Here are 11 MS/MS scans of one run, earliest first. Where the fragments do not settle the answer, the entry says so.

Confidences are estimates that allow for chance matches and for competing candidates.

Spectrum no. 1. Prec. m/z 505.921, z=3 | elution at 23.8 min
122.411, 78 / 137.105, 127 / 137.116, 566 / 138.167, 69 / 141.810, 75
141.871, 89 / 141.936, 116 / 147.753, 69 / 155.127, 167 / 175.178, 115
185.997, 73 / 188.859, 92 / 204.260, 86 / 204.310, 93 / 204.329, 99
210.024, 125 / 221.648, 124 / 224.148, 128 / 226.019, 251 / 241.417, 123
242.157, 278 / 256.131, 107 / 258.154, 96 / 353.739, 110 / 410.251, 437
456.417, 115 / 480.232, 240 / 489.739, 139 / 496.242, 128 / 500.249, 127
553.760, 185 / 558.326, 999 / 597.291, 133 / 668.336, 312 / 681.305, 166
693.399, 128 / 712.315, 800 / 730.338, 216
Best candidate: AR(+10)EETDK(+8)EEPASK(+8)
P(correct): 0.99
Lower-ranked matches: nothing close
Chemical formula: C42[13C]18H100N10[15N]8O26; Backbone bonds with an ion: 7 of 12; Organism: Homo sapiens
Ions assigned:
712.32	b6
137.12	y1-H2O
410.25	y4
668.34	y6
242.16	y2
480.23	b8-H2O++
553.76	b9++
155.13	y1
681.31	b12++
597.29	b5
224.15	y2-H2O
496.24	b4
500.25	precursor-NH3+++
256.13	internal PAS

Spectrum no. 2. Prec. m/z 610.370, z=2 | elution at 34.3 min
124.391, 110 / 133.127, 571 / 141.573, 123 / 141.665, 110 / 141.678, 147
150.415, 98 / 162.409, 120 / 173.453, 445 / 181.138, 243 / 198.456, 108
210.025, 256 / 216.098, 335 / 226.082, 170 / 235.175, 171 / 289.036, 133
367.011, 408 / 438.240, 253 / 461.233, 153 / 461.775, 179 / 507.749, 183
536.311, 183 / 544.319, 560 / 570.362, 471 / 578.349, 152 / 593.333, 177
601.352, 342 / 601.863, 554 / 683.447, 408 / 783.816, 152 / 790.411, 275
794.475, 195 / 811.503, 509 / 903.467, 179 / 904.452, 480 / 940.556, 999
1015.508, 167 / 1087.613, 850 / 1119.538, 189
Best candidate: K(+4)FEQLK(+4)QER(+6)
P(correct): 0.99
Lower-ranked matches: nothing close
Chemical formula: C47[13C]6H80[2H]8N16O16; Backbone bonds with an ion: 7 of 8; Organism: Homo sapiens
Ions assigned:
940.56	y7
1087.61	y8
544.32	y8++
601.86	precursor-NH3++
811.50	y6
570.36	y4
683.45	y5
438.24	y3
181.14	y1
794.48	y6-NH3
461.78	y7-H2O++

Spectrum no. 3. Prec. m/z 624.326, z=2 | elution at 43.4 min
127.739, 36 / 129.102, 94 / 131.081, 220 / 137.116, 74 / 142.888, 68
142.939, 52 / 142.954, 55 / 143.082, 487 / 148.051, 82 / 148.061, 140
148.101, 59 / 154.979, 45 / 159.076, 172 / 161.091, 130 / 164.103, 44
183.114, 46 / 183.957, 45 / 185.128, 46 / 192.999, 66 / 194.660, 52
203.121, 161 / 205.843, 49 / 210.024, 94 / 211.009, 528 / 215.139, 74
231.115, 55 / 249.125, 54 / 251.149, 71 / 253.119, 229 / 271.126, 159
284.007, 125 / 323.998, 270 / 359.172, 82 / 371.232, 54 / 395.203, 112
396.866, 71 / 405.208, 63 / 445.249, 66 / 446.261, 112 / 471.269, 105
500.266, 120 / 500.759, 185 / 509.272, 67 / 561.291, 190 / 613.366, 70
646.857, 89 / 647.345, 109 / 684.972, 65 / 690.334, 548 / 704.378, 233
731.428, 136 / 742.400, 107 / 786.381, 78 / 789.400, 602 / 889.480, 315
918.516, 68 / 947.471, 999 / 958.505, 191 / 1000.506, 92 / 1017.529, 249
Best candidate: MVQFEENGR(+6)K(+4)
P(correct): 0.45
Lower-ranked matches: nothing close
Ions assigned:
889.48	y7
1017.53	y8
500.76	y8-NH3++
203.12	a2
500.27	y8-H2O++
742.40	y6
1000.51	y8-NH3
359.17	b3
613.37	y5
509.27	y8++
445.25	y7++
231.12	b2

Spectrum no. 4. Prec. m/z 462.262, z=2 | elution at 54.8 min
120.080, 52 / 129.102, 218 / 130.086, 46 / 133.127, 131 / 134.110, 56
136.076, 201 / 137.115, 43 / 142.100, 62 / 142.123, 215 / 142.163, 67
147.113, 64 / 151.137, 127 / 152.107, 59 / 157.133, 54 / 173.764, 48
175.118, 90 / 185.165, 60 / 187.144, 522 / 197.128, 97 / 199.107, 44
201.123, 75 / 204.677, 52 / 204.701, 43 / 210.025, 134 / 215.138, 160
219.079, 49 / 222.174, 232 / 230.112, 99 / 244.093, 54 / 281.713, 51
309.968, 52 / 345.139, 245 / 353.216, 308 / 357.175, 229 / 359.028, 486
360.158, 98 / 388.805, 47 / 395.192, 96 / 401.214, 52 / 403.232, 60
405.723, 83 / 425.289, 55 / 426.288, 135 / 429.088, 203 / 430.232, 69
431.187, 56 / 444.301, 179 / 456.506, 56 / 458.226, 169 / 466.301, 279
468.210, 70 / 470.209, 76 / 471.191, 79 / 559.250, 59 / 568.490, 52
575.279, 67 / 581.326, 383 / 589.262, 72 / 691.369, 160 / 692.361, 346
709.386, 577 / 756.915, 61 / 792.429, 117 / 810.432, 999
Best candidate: ITQDLMAK(+4)
P(correct): 0.99
Lower-ranked matches: nothing close
Chemical formula: C39H66[2H]4N10O13S; Backbone bonds with an ion: 7 of 7; Organism: Homo sapiens
Ions assigned:
810.43	y7
709.39	y6
187.14	a2
581.33	y5
692.36	y6-NH3
353.22	y3
466.30	y4
345.14	internal TQD
222.17	y2
357.18	internal QDL
458.23	b4
215.14	b2
691.37	y6-H2O
133.13	y1-H2O
151.14	y1
792.43	y7-H2O
230.11	internal TQ
360.16	internal DLM
197.13	b2-H2O
405.72	y7++
430.23	a4
134.11	y1-NH3
244.09	internal QD

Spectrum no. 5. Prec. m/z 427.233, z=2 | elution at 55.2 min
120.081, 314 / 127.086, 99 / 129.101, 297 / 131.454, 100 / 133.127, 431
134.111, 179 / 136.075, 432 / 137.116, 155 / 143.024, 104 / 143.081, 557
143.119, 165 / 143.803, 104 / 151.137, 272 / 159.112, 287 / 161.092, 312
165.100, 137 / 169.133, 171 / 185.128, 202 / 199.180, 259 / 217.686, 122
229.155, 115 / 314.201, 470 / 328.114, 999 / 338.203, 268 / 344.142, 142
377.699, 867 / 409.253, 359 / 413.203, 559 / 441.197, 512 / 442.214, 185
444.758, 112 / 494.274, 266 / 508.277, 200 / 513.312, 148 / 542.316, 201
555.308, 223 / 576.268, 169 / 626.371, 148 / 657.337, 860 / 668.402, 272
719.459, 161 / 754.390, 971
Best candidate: VPDDIYK(+4)
P(correct): 0.99
Lower-ranked matches: nothing close
Chemical formula: C39H56[2H]4N8O13; Backbone bonds with an ion: 5 of 6; Organism: Homo sapiens
Ions assigned:
328.11	internal PDD
754.39	y6
377.70	y6++
657.34	y5
441.20	internal PDDI
314.20	y2
136.08	immonium Y
133.13	y1-H2O
151.14	y1
542.32	y4
134.11	y1-NH3
169.13	a2
344.14	internal DDI

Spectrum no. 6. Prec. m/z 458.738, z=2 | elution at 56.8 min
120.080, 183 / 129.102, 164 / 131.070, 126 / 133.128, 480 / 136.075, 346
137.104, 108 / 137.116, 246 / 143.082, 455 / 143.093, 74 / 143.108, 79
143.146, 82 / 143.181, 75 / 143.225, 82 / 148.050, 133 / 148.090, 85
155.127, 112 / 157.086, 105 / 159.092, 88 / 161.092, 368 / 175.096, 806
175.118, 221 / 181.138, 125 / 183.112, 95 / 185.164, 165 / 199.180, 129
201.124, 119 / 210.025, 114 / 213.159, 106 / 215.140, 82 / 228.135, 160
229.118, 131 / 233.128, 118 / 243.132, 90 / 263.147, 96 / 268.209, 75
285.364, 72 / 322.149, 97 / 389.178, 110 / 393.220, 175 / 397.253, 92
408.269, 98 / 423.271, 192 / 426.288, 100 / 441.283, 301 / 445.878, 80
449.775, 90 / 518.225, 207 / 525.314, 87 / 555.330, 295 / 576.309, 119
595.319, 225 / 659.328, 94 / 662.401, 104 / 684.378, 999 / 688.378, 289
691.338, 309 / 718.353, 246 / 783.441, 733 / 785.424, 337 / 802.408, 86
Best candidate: MPYQEIK(+8)
P(correct): 0.90
Lower-ranked matches: nothing close
Chemical formula: C35[13C]6H65N7[15N]2O12S; Backbone bonds with an ion: 6 of 6; Organism: Homo sapiens
Ions assigned:
136.08	immonium Y
785.42	y6
688.38	y5
137.12	y1-H2O
393.22	y6++
155.13	y1
397.25	y3
525.31	y4
268.21	y2

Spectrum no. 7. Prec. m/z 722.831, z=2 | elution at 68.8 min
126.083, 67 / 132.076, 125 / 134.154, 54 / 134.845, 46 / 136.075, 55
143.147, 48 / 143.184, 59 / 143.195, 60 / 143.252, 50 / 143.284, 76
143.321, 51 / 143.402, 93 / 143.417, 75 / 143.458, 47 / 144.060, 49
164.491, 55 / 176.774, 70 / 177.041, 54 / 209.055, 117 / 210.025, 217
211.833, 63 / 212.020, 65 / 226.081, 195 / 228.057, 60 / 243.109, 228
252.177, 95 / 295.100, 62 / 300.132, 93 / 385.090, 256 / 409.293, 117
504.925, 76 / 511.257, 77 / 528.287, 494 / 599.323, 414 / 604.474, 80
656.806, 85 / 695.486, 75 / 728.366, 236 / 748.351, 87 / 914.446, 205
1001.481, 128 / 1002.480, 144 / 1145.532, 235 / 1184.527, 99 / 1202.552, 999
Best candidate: NQGGSSWEAPYSR(+6)
P(correct): 0.99
Lower-ranked matches: nothing close
Chemical formula: C55[13C]6H87N19O22; Backbone bonds with an ion: 7 of 12; Organism: Homo sapiens
Ions assigned:
1202.55	y11
528.29	y4
599.32	y5
728.37	y6
1145.53	y10
243.11	b2
914.45	y7
226.08	b2-NH3
1002.48	y8 M+1
1001.48	y8
300.13	b3
656.81	y12-H2O++
511.26	y4-NH3
136.08	immonium Y

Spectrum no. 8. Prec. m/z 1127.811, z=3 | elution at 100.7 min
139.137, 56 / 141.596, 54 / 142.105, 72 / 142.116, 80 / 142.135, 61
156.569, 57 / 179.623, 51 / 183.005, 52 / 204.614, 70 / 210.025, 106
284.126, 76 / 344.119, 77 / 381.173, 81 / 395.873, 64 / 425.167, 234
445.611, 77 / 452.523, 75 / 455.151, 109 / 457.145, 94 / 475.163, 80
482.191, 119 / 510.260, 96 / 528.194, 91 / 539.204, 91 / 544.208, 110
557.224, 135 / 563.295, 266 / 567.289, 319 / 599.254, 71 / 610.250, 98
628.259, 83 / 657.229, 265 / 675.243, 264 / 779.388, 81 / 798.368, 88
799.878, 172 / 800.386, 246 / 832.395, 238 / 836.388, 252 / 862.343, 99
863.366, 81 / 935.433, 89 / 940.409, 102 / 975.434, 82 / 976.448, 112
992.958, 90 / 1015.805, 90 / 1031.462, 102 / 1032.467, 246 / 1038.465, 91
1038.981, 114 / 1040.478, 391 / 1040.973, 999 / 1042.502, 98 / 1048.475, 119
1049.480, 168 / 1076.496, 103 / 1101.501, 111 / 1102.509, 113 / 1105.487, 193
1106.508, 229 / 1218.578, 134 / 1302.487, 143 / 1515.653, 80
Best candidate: GGGGDMAEPSEAGDAPPDDGPPGELGPDGPDGPEEK(+8)
P(correct): 0.90
Lower-ranked matches: nothing close
Chemical formula: C132[13C]6H205N35[15N]2O60S; Backbone bonds with an ion: 11 of 35; Organism: Homo sapiens
Ions assigned:
1040.48	y21++
567.29	y5
657.23	b8-H2O
675.24	b8
836.39	y8
800.39	y16++ M+1
425.17	internal PPDD
1105.49	y11
799.88	y16++
1302.49	b15
557.22	internal PSEAGD
1218.58	y12
482.19	internal PPDDG
1048.48	y10
1031.46	y21-H2O++
510.26	y4
457.15	b6-H2O
528.19	b7-H2O
475.16	b6
344.12	b5
284.13	internal DAP

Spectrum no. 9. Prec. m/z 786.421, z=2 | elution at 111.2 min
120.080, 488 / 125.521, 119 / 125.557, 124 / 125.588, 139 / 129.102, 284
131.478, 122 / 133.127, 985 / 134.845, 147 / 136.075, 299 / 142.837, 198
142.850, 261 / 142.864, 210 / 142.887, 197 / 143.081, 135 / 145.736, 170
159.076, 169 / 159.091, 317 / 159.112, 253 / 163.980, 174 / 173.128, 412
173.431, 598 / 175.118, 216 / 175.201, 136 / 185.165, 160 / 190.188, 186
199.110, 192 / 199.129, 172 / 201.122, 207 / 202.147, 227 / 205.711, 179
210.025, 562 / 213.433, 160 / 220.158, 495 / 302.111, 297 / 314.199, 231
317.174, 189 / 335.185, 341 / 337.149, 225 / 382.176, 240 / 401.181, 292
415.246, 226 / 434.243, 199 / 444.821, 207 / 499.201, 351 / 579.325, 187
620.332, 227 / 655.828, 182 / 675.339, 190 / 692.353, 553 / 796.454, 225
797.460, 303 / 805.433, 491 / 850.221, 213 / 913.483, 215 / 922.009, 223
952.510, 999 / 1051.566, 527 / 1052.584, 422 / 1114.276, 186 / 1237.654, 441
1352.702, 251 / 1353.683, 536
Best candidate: SK(+4)DWVFLNYTYK(+4)
P(correct): 0.99
Lower-ranked matches: nothing close
Chemical formula: C76H98[2H]8N16O20; Backbone bonds with an ion: 8 of 11; Organism: Homo sapiens
Ions assigned:
952.51	y7
133.13	y1-H2O
692.35	y5
1051.57	y8
220.16	b2
805.43	y6
120.08	immonium F
1237.65	y9
335.19	b3
159.09	immonium W
136.08	immonium Y
401.18	internal DWV
1352.70	y10
314.20	y2
202.15	b2-H2O
620.33	b5
415.25	y3
675.34	y5-NH3
317.17	b3-H2O

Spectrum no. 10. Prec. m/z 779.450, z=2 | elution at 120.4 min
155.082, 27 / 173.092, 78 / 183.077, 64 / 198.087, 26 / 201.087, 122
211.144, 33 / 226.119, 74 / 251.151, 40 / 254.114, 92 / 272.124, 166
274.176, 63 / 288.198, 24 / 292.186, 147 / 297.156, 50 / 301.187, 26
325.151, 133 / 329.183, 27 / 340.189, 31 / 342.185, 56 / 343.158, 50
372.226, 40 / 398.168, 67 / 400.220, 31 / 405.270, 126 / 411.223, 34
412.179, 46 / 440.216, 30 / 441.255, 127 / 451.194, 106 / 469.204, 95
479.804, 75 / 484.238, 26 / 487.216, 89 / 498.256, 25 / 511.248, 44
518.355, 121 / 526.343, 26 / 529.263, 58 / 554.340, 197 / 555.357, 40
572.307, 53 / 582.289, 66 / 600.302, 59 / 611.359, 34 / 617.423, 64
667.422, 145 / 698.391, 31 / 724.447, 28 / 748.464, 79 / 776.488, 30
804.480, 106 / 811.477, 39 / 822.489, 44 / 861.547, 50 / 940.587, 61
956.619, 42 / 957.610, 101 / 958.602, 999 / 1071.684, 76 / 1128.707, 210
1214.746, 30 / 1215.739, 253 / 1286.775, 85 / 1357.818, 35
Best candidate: EAAASGLPLMVIIHK(+8)
P(correct): 0.99
Lower-ranked matches: nothing close
Chemical formula: C64[13C]6H120N16[15N]2O19S; Backbone bonds with an ion: 12 of 14; Organism: Homo sapiens
Ions assigned:
958.60	y8
1215.74	y11
1128.71	y10
554.34	internal PLMVI
272.12	b3
292.19	y2
667.42	internal PLMVII
325.15	b4-H2O
441.26	internal PLMV
405.27	y3
201.09	b2
518.36	y4
469.20	b6-H2O
254.11	b3-H2O
487.22	b6
1286.78	y12
748.46	y6
173.09	a2
1071.68	y9
479.80	y8++
582.29	b7-H2O
617.42	y5
183.08	b2-H2O
274.18	y2-H2O
600.30	b7
342.19	internal PLM
572.31	a7
861.55	y7
343.16	b4
412.18	b5-H2O
251.15	internal IH
1357.82	y13
211.14	internal LP
329.18	internal ASGL

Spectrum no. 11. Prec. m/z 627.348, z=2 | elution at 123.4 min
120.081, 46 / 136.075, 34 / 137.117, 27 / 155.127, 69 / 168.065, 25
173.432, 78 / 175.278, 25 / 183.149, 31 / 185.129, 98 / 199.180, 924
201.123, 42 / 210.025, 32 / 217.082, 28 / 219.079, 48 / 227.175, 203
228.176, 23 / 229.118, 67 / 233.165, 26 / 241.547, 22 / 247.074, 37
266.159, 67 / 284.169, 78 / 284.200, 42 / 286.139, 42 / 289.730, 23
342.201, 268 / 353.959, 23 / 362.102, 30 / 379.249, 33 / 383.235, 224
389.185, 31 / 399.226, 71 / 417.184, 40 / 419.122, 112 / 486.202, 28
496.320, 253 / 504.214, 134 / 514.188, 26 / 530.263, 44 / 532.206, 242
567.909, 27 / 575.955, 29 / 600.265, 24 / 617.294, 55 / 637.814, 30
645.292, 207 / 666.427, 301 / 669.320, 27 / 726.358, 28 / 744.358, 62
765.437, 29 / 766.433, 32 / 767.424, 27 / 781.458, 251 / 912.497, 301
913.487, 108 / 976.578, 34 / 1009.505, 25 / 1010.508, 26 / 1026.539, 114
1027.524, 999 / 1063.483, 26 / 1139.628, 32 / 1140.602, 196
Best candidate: LLDMDGIIVEK(+8)
P(correct): 0.99
Lower-ranked matches: nothing close
Chemical formula: C49[13C]6H96N10[15N]2O18S; Backbone bonds with an ion: 10 of 10; Organism: Homo sapiens
Ions assigned:
1027.52	y9
199.18	a2
666.43	y6
912.50	y8
342.20	b3
496.32	y4
781.46	y7
383.24	y3
645.29	b6
227.18	b2
1140.60	y10
419.12	internal DMDG
284.17	y2
399.23	internal DGII
155.13	y1
229.12	internal LD
266.16	y2-H2O
617.29	a6
219.08	internal DM-CO
201.12	internal LD-CO
286.14	internal DGI
247.07	internal DM
362.10	internal DMD
137.12	y1-H2O
1010.51	y9-NH3
1009.51	y9-H2O

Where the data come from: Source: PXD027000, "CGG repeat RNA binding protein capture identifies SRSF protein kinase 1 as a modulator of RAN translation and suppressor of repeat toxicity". Sample: Homo sapiens. The study captures proteins bound to CGG repeat RNA inside cells to find regulators of repeat-associated non-AUG (RAN) translation in FXTAS. HEK293T cells were SILAC-labelled, with light cells expressing a PP7-tagged AUG-nLuc control RNA, medium cells a CGG100 repeat RNA and heavy cells a GGGGCC70 repeat RNA. Tagged RNAs were pulled down via FLAG-tagged PP7 coat protein under basal conditions or after thapsigargin-induced stress, in two independent experiments. Sample details: strain: HEK293T; material: cells; extract: FLAG pull-down of PP7-tagged RNA. For digestion, trypsin was used. Mass spectrometer Orbitrap Fusion, fragmentation HCD.